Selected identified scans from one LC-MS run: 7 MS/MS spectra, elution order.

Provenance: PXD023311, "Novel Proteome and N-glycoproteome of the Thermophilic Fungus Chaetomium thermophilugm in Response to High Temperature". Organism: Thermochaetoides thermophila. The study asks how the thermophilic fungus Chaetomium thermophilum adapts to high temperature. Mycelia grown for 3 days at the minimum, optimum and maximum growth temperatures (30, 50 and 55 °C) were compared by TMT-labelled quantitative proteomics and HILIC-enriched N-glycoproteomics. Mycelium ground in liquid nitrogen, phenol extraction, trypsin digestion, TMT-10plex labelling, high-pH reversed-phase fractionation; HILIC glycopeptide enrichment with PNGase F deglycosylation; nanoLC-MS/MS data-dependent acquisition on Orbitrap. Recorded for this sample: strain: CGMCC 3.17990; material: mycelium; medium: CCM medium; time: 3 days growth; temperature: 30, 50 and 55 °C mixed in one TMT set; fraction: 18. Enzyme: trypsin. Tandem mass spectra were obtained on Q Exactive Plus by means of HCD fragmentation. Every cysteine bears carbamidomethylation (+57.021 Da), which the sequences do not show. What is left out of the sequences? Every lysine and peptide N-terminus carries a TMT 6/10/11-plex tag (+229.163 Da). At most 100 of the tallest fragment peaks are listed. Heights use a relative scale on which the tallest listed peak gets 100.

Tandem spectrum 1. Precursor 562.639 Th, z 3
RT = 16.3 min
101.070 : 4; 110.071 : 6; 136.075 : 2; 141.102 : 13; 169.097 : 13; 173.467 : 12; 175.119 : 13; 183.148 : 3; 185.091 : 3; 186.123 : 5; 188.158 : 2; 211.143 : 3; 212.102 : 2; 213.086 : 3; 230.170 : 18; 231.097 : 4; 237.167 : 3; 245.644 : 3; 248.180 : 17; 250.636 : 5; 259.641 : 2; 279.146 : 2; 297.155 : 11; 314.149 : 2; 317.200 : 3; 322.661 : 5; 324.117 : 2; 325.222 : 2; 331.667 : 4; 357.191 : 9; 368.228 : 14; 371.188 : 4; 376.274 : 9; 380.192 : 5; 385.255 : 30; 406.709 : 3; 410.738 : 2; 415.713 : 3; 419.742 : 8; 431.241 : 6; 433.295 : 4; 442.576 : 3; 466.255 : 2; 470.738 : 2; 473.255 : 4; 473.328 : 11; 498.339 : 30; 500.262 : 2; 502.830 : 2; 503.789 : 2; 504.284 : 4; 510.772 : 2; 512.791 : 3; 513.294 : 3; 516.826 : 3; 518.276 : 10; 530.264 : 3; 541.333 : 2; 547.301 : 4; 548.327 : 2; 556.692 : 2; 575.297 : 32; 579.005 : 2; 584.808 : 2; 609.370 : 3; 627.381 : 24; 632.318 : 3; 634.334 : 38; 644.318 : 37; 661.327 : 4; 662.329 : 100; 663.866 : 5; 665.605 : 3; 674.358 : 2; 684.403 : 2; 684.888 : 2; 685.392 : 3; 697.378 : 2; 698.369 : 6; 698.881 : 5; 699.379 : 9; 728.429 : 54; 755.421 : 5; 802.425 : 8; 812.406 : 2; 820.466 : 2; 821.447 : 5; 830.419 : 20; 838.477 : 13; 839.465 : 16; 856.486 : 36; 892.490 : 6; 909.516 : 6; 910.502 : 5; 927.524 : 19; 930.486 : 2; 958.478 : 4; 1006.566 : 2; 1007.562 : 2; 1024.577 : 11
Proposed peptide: SNSGSPAQTELPLR, 99%
Chemical formula: C68[13C]4H121N20[15N]O25
Calculated monoisotopic mass: 1684.8947 Da
Bonds covered: 12 of 13
Neutral mass: 1684.895 Da
Order taken from the database: P12-L13
Assignments:
* 101.070 = imm(Q)
* 141.102 = internal PA-CO
* 169.097 = internal PA
* 175.119 = y1
* 183.148 = internal LP-CO
* 185.091 = internal SP
* 211.143 = internal LP
* 213.086 = internal TE-H2O
* 230.170 = tag ion
* 231.097 = internal TE
* 297.155 = internal PAQ
* 317.200 = b1
* 368.228 = y3-NH3
* 385.255 = y3
* 419.742 = y7-H2O^2
* 431.241 = b2
* 498.339 = y4
* 500.262 = b3-H2O
* 503.789 = y9-H2O^2
* 504.284 = y9-NH3^2
* 512.791 = y9^2
* 513.294 = y9^2 iso1
* 518.276 = b3
* 547.301 = y10-H2O^2
* 575.297 = b4
* 609.370 = y5-H2O
* 627.381 = y5
* 634.334 = a5
* 644.318 = b5-H2O
* 662.329 = b5
* 728.429 = y6
* 802.425 = a7
* 812.406 = b7-H2O
* 830.419 = b7
* 838.477 = y7-H2O
* 839.465 = y7-NH3
* 856.486 = y7
* 909.516 = y8-H2O
* 910.502 = y8-NH3
* 927.524 = y8
* 930.486 = a8
* 958.478 = b8
* 1006.566 = y9-H2O
* 1007.562 = y9-H2O iso1
* 1024.577 = y9

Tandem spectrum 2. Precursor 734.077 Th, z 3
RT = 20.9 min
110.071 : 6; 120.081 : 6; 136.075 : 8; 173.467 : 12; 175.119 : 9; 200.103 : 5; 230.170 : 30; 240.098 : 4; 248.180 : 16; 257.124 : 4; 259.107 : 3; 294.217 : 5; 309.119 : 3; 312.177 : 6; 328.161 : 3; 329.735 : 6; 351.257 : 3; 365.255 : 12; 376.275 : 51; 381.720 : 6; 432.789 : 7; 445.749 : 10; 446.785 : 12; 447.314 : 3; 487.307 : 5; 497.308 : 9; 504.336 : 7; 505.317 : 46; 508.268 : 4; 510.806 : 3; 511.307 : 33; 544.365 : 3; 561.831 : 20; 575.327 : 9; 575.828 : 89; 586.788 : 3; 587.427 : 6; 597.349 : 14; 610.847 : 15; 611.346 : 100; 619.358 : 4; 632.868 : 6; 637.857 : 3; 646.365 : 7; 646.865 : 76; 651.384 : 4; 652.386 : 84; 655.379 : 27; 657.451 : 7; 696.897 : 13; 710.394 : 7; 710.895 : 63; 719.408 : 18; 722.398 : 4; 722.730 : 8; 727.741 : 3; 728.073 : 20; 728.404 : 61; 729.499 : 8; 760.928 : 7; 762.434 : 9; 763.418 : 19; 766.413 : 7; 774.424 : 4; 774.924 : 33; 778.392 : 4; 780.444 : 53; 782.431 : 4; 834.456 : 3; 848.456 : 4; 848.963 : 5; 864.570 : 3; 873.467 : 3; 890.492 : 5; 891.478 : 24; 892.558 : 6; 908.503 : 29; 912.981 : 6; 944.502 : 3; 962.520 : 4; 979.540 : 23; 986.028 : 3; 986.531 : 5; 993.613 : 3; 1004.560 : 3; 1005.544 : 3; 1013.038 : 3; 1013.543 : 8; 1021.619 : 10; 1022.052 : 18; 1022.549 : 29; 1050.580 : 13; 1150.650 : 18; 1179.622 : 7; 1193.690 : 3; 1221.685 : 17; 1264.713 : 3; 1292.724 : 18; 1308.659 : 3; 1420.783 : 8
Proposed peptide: KAAYEEAAQQFEK, 99%
Chemical formula: C91[13C]12H161N20[15N]3O29
Calculated monoisotopic mass: 2199.2144 Da
Bonds covered: 12 of 12
Neutral mass: 2199.209 Da
Order taken from the database: none
Assignments:
* 120.081 = imm(F)
* 136.075 = imm(Y)
* 200.103 = internal AQ
* 230.170 = tag ion
* 257.124 = internal QQ
* 294.217 = b1^2
* 328.161 = internal AQQ
* 329.735 = b2^2
* 365.255 = b3^2
* 376.275 = y1
* 381.720 = y4-H2O^2
* 445.749 = y5-H2O^2
* 446.785 = b4^2
* 487.307 = y2-H2O
* 505.317 = y2
* 511.307 = b5^2
* 575.828 = b6^2
* 587.427 = b1
* 611.346 = b7^2
* 637.857 = b8-H2O^2
* 646.865 = b8^2
* 652.386 = y3
* 710.895 = b9^2
* 728.073 = parent-H2O^3
* 728.404 = parent-NH3^3
* 729.499 = b3
* 762.434 = y4-H2O
* 763.418 = y4-NH3
* 766.413 = b10-NH3^2
* 774.924 = b10^2
* 780.444 = y4
* 848.456 = b11^2
* 848.963 = b11^2 iso1
* 864.570 = a4
* 890.492 = y5-H2O
* 891.478 = y5-NH3
* 892.558 = b4
* 908.503 = y5
* 912.981 = b12^2
* 962.520 = y6-NH3
* 979.540 = y6
* 1050.580 = y7
* 1150.650 = b6
* 1179.622 = y8
* 1193.690 = a7
* 1221.685 = b7
* 1292.724 = b8
* 1308.659 = y9
* 1420.783 = b9

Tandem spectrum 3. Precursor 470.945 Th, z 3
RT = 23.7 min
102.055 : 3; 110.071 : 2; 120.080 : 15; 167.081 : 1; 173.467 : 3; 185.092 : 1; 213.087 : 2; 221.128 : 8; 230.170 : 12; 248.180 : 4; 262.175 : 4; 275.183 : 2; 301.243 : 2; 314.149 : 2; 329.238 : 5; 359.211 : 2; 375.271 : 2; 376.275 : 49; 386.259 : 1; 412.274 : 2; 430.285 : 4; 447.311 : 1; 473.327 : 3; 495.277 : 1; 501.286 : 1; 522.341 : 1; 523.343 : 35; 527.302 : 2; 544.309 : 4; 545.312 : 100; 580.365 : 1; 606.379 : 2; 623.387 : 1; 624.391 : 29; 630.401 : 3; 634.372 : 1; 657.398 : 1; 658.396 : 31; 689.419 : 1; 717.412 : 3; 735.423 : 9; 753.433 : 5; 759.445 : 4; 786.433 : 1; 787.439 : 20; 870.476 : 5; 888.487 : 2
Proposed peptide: VTDIETFK, 99%
Chemical formula: C59[13C]8H109N11[15N]2O19
Calculated monoisotopic mass: 1409.8172 Da
Bonds covered: 7 of 7
Neutral mass: 1409.813 Da
Order taken from the database: none
Assignments:
* 102.055 = imm(E)
* 120.080 = imm(F)
* 230.170 = tag ion
* 262.175 = y2^2
* 301.243 = a1
* 329.238 = b1
* 376.275 = y1
* 412.274 = b2-H2O
* 430.285 = b2
* 523.343 = y2
* 527.302 = b3-H2O
* 545.312 = b3
* 606.379 = y3-H2O
* 624.391 = y3
* 630.401 = a4
* 658.396 = b4
* 735.423 = y4-H2O
* 753.433 = y4
* 759.445 = a5
* 787.439 = b5
* 870.476 = b6-H2O
* 888.487 = b6

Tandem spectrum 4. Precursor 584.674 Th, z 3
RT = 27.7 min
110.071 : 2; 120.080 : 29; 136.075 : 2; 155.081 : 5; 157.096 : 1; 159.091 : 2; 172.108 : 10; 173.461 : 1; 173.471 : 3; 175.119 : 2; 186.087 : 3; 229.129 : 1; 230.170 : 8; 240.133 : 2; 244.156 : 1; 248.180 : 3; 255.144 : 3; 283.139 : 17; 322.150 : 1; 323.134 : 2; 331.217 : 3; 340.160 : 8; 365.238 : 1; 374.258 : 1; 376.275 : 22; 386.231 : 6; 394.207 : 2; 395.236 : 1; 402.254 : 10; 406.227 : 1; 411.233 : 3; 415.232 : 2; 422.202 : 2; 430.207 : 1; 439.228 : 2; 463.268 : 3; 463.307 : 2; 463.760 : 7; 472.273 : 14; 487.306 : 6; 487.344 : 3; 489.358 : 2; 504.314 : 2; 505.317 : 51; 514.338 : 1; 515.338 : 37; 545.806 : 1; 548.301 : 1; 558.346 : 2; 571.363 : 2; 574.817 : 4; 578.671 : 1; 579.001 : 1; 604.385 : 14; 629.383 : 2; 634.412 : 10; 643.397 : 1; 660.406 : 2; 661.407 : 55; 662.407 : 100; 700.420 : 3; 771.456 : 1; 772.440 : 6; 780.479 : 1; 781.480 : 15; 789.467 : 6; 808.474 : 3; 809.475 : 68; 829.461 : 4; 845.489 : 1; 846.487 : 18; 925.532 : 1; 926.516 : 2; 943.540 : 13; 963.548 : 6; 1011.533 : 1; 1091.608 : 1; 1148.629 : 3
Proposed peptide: TALFFPGQGVEK, 99%
Chemical formula: C77[13C]8H132N16[15N]2O21
Calculated monoisotopic mass: 1751.0024 Da
Bonds covered: 11 of 11
Neutral mass: 1751.000 Da
Order taken from the database: none
Assignments:
* 120.080 = imm(F)
* 155.081 = internal PG
* 157.096 = internal GV
* 186.087 = internal GQ
* 230.170 = tag ion
* 244.156 = y2-H2O^2
* 283.139 = internal PGQ
* 331.217 = b1
* 340.160 = internal PGQG
* 374.258 = a2
* 376.275 = y1
* 386.231 = y5-H2O^2
* 395.236 = y5^2
* 402.254 = b2
* 415.232 = y6-NH3^2
* 430.207 = internal FPGQ
* 439.228 = internal PGQGV
* 463.268 = y7-H2O^2
* 463.760 = y7-NH3^2
* 472.273 = y7^2
* 487.306 = y2-H2O
* 487.344 = a3
* 505.317 = y2
* 515.338 = b3
* 545.806 = y8^2
* 578.671 = parent-H2O^3
* 579.001 = parent-NH3^3
* 604.385 = y3
* 634.412 = a4
* 643.397 = y4-H2O
* 661.407 = y4
* 662.407 = b4
* 771.456 = y5-H2O
* 772.440 = y5-NH3
* 781.480 = a5
* 789.467 = y5
* 809.475 = b5
* 829.461 = y6-NH3
* 846.487 = y6
* 925.532 = y7-H2O
* 926.516 = y7-NH3
* 943.540 = y7
* 963.548 = b7
* 1091.608 = b8
* 1148.629 = b9

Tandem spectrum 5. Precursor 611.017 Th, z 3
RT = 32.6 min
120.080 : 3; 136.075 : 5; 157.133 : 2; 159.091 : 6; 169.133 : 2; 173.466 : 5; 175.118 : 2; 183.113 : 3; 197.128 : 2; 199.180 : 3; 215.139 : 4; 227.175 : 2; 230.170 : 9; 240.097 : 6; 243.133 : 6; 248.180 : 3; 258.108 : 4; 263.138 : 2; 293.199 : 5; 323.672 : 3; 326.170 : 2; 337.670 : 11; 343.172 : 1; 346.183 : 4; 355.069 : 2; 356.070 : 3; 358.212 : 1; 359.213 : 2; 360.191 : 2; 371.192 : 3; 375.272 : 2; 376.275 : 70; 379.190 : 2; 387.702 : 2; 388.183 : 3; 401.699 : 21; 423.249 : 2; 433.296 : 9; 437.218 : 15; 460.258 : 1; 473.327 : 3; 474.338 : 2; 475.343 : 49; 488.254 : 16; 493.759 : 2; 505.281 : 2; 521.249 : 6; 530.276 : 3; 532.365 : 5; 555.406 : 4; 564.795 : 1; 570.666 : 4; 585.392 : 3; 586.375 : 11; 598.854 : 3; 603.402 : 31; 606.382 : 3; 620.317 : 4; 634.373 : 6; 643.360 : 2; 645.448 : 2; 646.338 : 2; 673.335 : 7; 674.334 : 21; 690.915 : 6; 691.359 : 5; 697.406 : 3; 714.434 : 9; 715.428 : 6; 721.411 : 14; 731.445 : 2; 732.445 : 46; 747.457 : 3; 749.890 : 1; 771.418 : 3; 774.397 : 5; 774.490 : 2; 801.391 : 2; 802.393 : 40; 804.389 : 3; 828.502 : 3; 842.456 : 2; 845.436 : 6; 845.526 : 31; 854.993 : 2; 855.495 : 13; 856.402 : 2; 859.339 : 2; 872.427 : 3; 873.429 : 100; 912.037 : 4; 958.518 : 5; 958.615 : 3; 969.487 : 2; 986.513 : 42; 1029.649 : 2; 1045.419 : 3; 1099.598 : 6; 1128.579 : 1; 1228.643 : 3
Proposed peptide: EEWQAIIEQVK, 99%
Chemical formula: C78[13C]8H137N17[15N]2O24
Calculated monoisotopic mass: 1830.0293 Da
Bonds covered: 10 of 10
Neutral mass: 1830.029 Da
Order taken from the database: none
Assignments:
* 159.091 = imm(W)
* 199.180 = internal II-CO
* 215.139 = internal IE-CO
* 227.175 = internal II
* 230.170 = tag ion
* 240.097 = internal EQ-H2O
* 243.133 = internal IE
* 258.108 = internal EQ
* 358.212 = y4-NH3^2
* 359.213 = b1
* 371.192 = internal IEQ
* 376.275 = y1
* 460.258 = a2
* 475.343 = y2
* 488.254 = b2
* 585.392 = y3-H2O
* 586.375 = y3-NH3
* 603.402 = y3
* 646.338 = a3
* 674.334 = b3
* 714.434 = y4-H2O
* 732.445 = y4
* 774.397 = a4
* 802.393 = b4
* 828.502 = y5-NH3
* 845.436 = a5
* 845.526 = y5
* 856.402 = b5-NH3
* 873.429 = b5
* 958.518 = a6
* 958.615 = y6
* 969.487 = b6-NH3
* 986.513 = b6
* 1029.649 = y7
* 1099.598 = b7
* 1228.643 = b8

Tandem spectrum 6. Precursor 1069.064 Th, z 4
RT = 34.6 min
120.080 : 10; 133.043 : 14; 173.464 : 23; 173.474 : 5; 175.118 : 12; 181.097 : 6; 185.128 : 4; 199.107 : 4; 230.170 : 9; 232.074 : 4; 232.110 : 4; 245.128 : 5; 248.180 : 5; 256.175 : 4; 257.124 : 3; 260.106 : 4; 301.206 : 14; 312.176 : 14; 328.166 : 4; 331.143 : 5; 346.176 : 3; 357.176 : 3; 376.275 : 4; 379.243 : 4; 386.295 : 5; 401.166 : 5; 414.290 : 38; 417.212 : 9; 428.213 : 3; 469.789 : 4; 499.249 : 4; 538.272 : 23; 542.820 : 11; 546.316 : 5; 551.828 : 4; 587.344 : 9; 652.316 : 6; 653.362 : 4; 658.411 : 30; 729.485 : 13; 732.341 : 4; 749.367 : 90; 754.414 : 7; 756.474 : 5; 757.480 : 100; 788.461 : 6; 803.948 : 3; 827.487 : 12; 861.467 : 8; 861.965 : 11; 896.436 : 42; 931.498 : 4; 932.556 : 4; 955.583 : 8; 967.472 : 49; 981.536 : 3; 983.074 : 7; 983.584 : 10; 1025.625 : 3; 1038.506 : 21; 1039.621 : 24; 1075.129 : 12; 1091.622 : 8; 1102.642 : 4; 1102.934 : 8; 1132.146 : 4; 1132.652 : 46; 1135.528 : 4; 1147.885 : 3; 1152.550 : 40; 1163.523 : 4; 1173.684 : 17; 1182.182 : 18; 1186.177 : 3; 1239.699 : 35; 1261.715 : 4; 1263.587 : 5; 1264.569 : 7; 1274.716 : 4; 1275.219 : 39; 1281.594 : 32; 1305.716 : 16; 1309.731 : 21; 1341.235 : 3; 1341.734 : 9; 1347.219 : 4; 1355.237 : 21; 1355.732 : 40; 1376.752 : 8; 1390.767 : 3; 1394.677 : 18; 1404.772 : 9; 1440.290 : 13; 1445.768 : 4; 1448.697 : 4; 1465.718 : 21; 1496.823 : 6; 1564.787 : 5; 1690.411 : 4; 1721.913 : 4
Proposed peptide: ALPFVPTFAPNIRPLTIADVDACVALENAAFPNPEHR, 99%
Chemical formula: C192[13C]4H303N50[15N]O54S
Calculated monoisotopic mass: 4272.2357 Da
Bonds covered: 29 of 36
Neutral mass: 4272.227 Da
Order taken from the database: P3-F4, P6-T7, P10-R13, P14-L15, P34-E35
Assignments:
* 120.080 = imm(F)
* 133.043 = imm(C(cam))
* 175.118 = y1
* 181.097 = internal PT-H2O
* 185.128 = internal IA
* 199.107 = internal PT
* 230.170 = tag ion
* 232.074 = internal AC
* 232.110 = internal CV-CO
* 245.128 = internal PF
* 257.124 = internal NAA
* 260.106 = internal CV
* 301.206 = b1
* 312.176 = y2
* 328.166 = internal PTF-H2O
* 331.143 = internal ACV
* 346.176 = internal PTF
* 357.176 = internal LEN
* 386.295 = a2
* 401.166 = internal ADVD
* 414.290 = b2
* 417.212 = internal PTFA
* 428.213 = internal ALEN
* 538.272 = y4
* 652.316 = y5
* 658.411 = b4
* 729.485 = a5
* 732.341 = y6-NH3
* 749.367 = y6
* 757.480 = b5
* 827.487 = b13^2
* 896.436 = y7
* 932.556 = b15^2
* 955.583 = b7
* 967.472 = y8
* 983.074 = b16^2
* 983.584 = b16^2 iso1
* 1038.506 = y9
* 1039.621 = b17^2
* 1075.129 = b18^2
* 1102.642 = b8
* 1132.652 = b19^2
* 1135.528 = y10-NH3
* 1152.550 = y10
* 1173.684 = b9
* 1182.182 = b20^2
* 1239.699 = b21^2
* 1263.587 = y11-H2O
* 1264.569 = y11-NH3
* 1275.219 = b22^2
* 1281.594 = y11
* 1355.237 = b23^2
* 1355.732 = b23^2 iso1
* 1394.677 = y12
* 1404.772 = b24^2
* 1440.290 = b25^2
* 1448.697 = y13-NH3
* 1465.718 = y13
* 1496.823 = b26^2
* 1564.787 = y14

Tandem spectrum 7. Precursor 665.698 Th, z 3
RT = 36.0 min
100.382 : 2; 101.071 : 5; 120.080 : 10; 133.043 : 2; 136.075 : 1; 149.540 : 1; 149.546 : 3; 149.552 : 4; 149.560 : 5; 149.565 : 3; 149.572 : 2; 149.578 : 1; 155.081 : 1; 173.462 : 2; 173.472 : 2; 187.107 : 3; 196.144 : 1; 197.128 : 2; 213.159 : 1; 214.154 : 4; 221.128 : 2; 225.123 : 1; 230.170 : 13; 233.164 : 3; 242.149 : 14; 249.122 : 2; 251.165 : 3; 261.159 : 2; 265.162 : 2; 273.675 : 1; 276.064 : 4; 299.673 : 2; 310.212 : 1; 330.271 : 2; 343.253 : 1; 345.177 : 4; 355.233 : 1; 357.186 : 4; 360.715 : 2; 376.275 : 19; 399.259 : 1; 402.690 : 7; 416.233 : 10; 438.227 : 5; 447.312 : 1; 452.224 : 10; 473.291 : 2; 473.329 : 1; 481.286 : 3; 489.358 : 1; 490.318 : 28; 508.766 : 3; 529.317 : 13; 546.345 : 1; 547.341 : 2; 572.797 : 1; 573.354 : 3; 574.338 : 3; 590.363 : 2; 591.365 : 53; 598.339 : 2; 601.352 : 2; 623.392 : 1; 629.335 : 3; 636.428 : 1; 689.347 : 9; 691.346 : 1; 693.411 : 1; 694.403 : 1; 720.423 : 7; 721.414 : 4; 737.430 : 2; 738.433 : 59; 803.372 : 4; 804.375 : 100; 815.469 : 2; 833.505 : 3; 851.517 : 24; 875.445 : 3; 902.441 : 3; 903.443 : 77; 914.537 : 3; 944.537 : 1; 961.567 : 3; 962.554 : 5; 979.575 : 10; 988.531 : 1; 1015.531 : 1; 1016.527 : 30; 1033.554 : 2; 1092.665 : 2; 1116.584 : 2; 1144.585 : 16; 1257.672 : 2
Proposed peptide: ADICDVLQLFTNK, 90%
Chemical formula: C83[13C]8H149N19[15N]2O26S
Calculated monoisotopic mass: 1994.0912 Da
Bonds covered: 11 of 12
Neutral mass: 1994.072 Da
Order taken from the database: A1-D2
Assignments:
* 101.071 = imm(Q)
* 120.080 = imm(F)
* 133.043 = imm(C(cam))
* 213.159 = internal VL
* 214.154 = internal LQ-CO
* 221.128 = internal FT-CO
* 230.170 = tag ion
* 233.164 = internal LF-CO
* 242.149 = internal LQ
* 249.122 = internal FT
* 261.159 = internal LF
* 276.064 = internal CD
* 355.233 = internal LQL
* 360.715 = y4-H2O^2
* 376.275 = y1
* 416.233 = b2
* 473.291 = y2-NH3
* 481.286 = y6-H2O^2
* 490.318 = y2
* 529.317 = b3
* 573.354 = y3-H2O
* 574.338 = y3-NH3
* 591.365 = y3
* 689.347 = b4
* 720.423 = y4-H2O
* 721.414 = y4-NH3
* 738.433 = y4
* 804.375 = b5
* 833.505 = y5-H2O
* 851.517 = y5
* 875.445 = a6
* 903.443 = b6
* 961.567 = y6-H2O
* 962.554 = y6-NH3
* 979.575 = y6
* 988.531 = a7
* 1016.527 = b7
* 1092.665 = y7
* 1116.584 = a8
* 1144.585 = b8
* 1257.672 = b9